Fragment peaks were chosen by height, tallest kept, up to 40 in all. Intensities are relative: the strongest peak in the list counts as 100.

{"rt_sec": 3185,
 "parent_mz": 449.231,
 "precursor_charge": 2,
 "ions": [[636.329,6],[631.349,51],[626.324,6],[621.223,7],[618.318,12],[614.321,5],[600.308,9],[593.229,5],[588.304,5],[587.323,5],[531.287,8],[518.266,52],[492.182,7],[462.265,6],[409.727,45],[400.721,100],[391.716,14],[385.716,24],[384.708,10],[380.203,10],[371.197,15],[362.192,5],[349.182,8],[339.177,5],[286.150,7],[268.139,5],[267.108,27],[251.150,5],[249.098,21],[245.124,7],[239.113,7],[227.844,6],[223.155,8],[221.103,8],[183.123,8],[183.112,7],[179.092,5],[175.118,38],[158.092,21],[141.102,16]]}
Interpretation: [Acetyl]-SHLSQQR (confidence 99%)
Mods: acetylation on the N-terminus; Calculated mass: 896.4464 Da; Matched intensity: 39%; Bond coverage: 4 of 6; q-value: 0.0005; Neutral mass: 896.447 Da; Order not fixed by the main ion series: S4-Q6
Peak labels: 158.092 = y1-NH3, 175.118 = y1, 239.113 = a2, 249.098 = b2-H2O, 267.108 = b2, 286.150 = y2-NH3, 384.708 = y6++, 518.266 = y4, 614.321 = y5-NH3, 631.349 = y5

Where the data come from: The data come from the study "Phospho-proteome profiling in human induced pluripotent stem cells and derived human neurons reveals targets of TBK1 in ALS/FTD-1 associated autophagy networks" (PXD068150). The sample is from Homo sapiens. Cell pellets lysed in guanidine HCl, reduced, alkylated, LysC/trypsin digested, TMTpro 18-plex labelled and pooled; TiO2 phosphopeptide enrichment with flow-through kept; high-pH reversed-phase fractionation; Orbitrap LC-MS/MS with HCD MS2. Experimental condition: method: TMTpro 18-plex, Orbitrap HCD MS2. The sample was digested using trypsin. The experiment used HCD for fragmentation.